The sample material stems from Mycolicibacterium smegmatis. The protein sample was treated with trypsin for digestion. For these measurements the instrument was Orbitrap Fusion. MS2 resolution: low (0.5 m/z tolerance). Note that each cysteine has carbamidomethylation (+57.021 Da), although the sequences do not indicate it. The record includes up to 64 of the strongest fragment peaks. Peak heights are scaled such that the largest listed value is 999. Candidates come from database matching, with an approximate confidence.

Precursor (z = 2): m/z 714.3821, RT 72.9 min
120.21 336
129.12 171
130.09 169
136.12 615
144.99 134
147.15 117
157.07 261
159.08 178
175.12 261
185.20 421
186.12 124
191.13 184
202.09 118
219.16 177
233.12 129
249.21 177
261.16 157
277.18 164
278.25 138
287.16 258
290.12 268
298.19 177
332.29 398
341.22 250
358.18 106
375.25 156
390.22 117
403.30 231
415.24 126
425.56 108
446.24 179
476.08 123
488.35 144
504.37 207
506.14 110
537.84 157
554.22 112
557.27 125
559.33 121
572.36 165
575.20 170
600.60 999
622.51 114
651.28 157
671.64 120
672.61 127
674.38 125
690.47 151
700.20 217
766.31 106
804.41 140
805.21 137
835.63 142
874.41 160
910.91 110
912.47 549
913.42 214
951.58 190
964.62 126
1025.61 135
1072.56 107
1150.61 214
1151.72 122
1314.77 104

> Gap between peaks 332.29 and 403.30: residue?
Observed 71.01, residue mass 71.04, matched to alanine (A).

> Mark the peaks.
147.15 → y1
572.36 → y4
912.47 → y7
1025.61 → y8
622.51 → y10++
1314.77 → y11
185.20 → b2
332.29 → b3
403.30 → b4
129.12 → y1-H2O
375.25 → a4
488.35 → a5
120.21 → immonium F
136.12 → immonium Y
913.42 → y7 13C

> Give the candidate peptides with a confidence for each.
IAFALPDKYFDK
Confidence: almost certain
Other candidates: none in contention